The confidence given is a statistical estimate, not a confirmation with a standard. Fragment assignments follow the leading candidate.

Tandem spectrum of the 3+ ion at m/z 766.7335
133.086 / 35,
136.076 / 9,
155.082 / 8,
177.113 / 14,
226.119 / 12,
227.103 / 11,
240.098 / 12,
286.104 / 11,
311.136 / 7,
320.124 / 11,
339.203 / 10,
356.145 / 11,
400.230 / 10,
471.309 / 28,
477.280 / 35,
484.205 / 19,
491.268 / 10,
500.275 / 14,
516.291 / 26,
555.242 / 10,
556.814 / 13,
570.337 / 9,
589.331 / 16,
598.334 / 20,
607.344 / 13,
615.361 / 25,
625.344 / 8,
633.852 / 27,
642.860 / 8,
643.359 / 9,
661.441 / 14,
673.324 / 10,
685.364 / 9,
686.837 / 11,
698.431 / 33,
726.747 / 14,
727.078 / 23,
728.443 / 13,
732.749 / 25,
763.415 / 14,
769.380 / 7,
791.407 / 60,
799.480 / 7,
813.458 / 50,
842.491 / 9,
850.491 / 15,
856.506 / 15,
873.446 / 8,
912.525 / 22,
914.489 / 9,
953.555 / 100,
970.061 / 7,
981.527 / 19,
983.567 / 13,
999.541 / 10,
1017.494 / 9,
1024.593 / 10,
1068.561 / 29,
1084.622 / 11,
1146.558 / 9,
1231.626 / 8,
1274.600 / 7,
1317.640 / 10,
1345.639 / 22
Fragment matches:
m/z 516.291: y(5)
m/z 615.361: y(6)
m/z 728.443: y(7)
m/z 799.480: y(8)
m/z 856.506: y(9)
m/z 953.555: y(10)
m/z 477.280: y(10)^2+
m/z 1024.593: y(11)
m/z 791.407: b(6)
m/z 1017.494: b(8)
m/z 1274.600: b(10)
m/z 1345.639: b(11)
m/z 673.324: b(11)^2+
m/z 598.334: y(6)-NH3
m/z 763.415: a(6)
m/z 1317.640: a(11)
m/z 226.119: internal APG
m/z 339.203: internal PGAL
m/z 356.145: internal PEE
m/z 484.205: internal PEEQ
m/z 555.242: internal PEEQA
m/z 136.076: Imm-Y
Sequences that fit:
  [+43.0058]-Q[+0.9840]LRYSVPEEQAPGALVGNVAR [99%]
Chemical formula: C99H160N30O33 | Calculated monoisotopic mass: 2297.1764 Da | Precursor mass error: +1.0 ppm | Share of listed intensity explained: 42% | Protein: Protocadherin alpha-C2 (PCDHAC2, Q9Y5I4) | Protein's organism: Homo sapiens | Neutral mass: 2297.179 Da | Stretches of unproven order: Q1-V6, P7-E8, E9-Q10, G17-R21

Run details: The sample was prepared from Homo sapiens. For these spectra the fragmentation method was HCD.